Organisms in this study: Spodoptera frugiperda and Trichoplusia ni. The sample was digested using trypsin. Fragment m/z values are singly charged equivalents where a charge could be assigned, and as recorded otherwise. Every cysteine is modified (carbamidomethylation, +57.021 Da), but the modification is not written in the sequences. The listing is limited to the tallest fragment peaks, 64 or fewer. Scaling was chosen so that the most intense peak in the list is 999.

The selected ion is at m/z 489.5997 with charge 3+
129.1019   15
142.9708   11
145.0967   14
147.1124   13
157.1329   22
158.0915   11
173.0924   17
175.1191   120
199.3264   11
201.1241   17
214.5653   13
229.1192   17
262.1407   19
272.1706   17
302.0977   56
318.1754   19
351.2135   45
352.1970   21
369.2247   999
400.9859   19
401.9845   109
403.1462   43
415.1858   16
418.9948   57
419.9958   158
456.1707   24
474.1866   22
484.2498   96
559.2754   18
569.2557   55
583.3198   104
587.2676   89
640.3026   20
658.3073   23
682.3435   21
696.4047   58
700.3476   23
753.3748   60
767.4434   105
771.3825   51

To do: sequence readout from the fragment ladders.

The precursor's neutral mass is 1465.777 Da, given m/z 489.5997 and charge 3+.

y ions, from the C-terminus, starting at water plus a proton (19.018):
y1 175.1191: +156.1013 = R
y2 272.1706: +97.0515 = P
y3 369.2247: +97.0541 = P
y4 484.2498: +115.0251 = D
y5 583.3198: +99.0700 = V
y6 696.4047: +113.0849 = L/I
y7 767.4434: +71.0387 = A
Intact peptide (MH+) less the final y ion: 699.34 = a stretch that the mass alone does not identify

We read the b series from the N-terminus, starting from a proton (1.007):
b2 173.0924: +172.0851 = a gap that fits A + T (order open)
b? 474.1866: +301.0942 = a gap that fits D + W (order open)
b? 587.2676: +113.0810 = L/I
b? 700.3476: +113.0800 = L/I
b? 771.3825: +71.0349 = A

Reading, N- to C-terminus: [172.0851 Da][301.0942 Da]LLALVDPPR (unresolved stretches are given as masses). Leu and Ile weigh the same, so both are written L.

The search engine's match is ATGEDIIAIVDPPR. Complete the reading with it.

The gap of 172.0851 is AT, calculated 172.085.
The gap of 301.0942 is GED, calculated 301.091.
Whole peptide: calculated 1465.778 Da, measured 1465.777.

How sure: very high, 99%
Marked peaks:
a2: 145.0967
y1-17: 158.0915
b2: 173.0924
y1: 175.1191
internal DI-28: 201.1241
internal DI: 229.1192
y2: 272.1706
internal GED: 302.0977
y3-18: 351.2135
y3-17: 352.1970
y3: 369.2247
internal TGED: 403.1462
internal GEDI: 415.1858
b5-18: 456.1707
b5: 474.1866
y4: 484.2498
a6: 559.2754
b6-18: 569.2557
y5: 583.3198
b6: 587.2676
b7-18: 682.3435
y6: 696.4047
b7: 700.3476
b8-18: 753.3748
y7: 767.4434
b8: 771.3825